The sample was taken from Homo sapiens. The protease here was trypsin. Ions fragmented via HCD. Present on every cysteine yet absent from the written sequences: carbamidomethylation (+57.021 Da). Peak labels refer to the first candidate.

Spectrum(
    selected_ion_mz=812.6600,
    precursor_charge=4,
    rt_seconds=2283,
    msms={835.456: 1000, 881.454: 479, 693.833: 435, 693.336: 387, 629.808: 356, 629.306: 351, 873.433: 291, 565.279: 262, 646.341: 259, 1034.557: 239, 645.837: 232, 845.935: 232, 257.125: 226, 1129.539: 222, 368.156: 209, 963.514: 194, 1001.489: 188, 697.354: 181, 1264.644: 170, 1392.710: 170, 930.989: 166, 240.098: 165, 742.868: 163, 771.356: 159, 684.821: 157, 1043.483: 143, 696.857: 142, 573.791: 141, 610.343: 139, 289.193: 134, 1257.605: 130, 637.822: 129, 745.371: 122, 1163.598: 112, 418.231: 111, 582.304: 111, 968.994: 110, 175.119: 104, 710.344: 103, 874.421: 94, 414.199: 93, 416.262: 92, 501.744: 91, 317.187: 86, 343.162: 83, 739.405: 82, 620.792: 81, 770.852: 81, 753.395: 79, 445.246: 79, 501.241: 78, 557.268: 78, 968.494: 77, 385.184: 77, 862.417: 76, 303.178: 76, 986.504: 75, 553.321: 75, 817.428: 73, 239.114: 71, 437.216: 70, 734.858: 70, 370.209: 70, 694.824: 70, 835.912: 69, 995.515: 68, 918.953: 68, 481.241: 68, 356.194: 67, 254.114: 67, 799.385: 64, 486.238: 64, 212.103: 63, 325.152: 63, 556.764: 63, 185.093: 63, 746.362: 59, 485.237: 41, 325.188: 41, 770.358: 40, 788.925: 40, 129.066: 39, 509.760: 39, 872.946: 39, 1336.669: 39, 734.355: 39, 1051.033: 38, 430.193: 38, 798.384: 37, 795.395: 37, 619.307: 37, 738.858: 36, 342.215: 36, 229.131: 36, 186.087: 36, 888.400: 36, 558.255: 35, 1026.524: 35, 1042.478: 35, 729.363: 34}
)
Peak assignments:
m/z 175.12: y_1
m/z 186.09: int(AGG)
m/z 257.13: int(AGGA)
m/z 303.18: y_2
m/z 356.19: int(QQV)
m/z 385.18: int(QQQ)
m/z 416.26: y_3
m/z 418.23: y_7++
m/z 430.19: b_3-NH3
m/z 553.32: y_4
m/z 557.27: b_8-H2O++
m/z 573.79: y_10-NH3++
m/z 582.30: y_10++
m/z 610.34: y_5
m/z 696.86: y_13++
m/z 697.35: y_13++ iso1
m/z 734.86: b_11-H2O++
m/z 753.40: y_14++
m/z 788.93: y_15++
m/z 799.39: b_13-NH3++
m/z 817.43: y_16++
m/z 835.46: y_7
m/z 845.94: y_17++
m/z 872.95: y_18-NH3++
m/z 881.45: y_18++
m/z 930.99: y_19++
m/z 963.51: y_8
m/z 986.50: y_20-NH3++
m/z 1034.56: y_9
m/z 1163.60: y_10
m/z 1264.64: y_11
m/z 1392.71: y_13
Leading candidate: (+42.01)-LYQHYQQQQQVAGGALGATEAQPQGHLQR, confident
Modified residues: acetylation on the N-terminus; Calculated monoisotopic mass: 3246.5919 Da; Matched intensity: 40%; Cleavages seen: 17 of 28; Measured neutral mass: 3246.611 Da; Order not fixed by the main ion series: L1-Q10, G17-A18, P23-Q24